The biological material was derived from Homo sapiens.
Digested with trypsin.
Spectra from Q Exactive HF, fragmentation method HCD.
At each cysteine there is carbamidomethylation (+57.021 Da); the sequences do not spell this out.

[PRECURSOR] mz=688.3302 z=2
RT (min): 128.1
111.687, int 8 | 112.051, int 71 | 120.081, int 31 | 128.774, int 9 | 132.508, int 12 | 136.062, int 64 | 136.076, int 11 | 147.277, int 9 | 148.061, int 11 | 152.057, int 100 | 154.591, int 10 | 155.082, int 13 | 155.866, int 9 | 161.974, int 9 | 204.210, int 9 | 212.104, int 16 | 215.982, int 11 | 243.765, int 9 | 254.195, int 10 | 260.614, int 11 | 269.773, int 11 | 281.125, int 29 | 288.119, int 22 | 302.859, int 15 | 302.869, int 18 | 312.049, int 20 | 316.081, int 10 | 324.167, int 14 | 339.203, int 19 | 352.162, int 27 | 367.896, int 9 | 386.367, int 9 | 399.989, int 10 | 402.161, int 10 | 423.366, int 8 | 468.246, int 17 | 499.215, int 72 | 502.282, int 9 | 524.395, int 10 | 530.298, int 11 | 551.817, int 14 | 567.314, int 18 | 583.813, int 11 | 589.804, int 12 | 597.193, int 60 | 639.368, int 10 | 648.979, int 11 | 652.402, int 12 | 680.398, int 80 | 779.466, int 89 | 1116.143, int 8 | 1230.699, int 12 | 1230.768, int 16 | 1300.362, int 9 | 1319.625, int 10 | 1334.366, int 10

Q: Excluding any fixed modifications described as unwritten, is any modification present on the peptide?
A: Reportable modification: yes; phosphorylation on S10.

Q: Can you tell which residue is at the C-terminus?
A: E, glutamate.

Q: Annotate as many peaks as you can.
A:
mz,ion
148.061,y1 +E
597.193,y5
567.314,b5
680.398,b6 +I
779.466,b7 +V
288.119,y3-H3PO4
402.161,y4-H3PO4
499.215,y5-H3PO4
652.402,a6
339.203,internal PQL
468.246,internal PQLE

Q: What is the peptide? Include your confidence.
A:
1) VPQLEIVPNS[+79.9663]AE, very high, 99%

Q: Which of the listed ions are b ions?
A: b5, b6 and b7.